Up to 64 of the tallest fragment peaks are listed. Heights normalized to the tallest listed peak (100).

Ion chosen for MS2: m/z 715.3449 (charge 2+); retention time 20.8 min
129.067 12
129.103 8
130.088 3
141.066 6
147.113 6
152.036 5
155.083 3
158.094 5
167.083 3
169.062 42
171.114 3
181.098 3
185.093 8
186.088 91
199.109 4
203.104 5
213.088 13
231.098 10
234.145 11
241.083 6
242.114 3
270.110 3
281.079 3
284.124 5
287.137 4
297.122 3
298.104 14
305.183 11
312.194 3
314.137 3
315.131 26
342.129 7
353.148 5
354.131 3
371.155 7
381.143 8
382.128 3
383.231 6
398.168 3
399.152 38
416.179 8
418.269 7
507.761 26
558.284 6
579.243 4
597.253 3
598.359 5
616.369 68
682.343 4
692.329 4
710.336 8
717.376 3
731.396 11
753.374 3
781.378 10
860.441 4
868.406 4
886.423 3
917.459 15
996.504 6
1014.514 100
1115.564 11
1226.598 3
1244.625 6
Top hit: GQETPGEDPTLASK
Estimated confidence: very strong, 99%
Mods: none
Monoisotopic mass: 1428.6733 Da
Error: +1.4 ppm
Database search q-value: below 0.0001
Order taken from the database: G1-Q2, P9-T10
Fragment annotation:
y1-H2O	129.10
y1-NH3	130.09
y1	147.11
int PG	155.08
a2	158.09
b2-NH3	169.06
int TP-CO	171.11
int TP-H2O	181.10
int DP-CO	185.09
b2	186.09
int TP	199.11
int ET-CO	203.10
int DP	213.09
int ET	231.10
y2	234.15
int PGE	284.12
a3	287.14
b3-H2O	297.12
b3-NH3	298.10
y3	305.18
int PTL	312.19
int DPT	314.14
b3	315.13
int EDP	342.13
int PTLA	383.23
b4-H2O	398.17
b4-NH3	399.15
b4	416.18
y4	418.27
y10^2+	507.76
y11^2+	558.28
int PGEDPT	597.25
y6-H2O	598.36
y6	616.37
y7	731.40
y8	860.44
y9	917.46
y10-H2O	996.50
y10	1014.51
y11	1115.56
y12-H2O	1226.60

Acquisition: Proteins were digested with trypsin. Fragment ions were generated by HCD.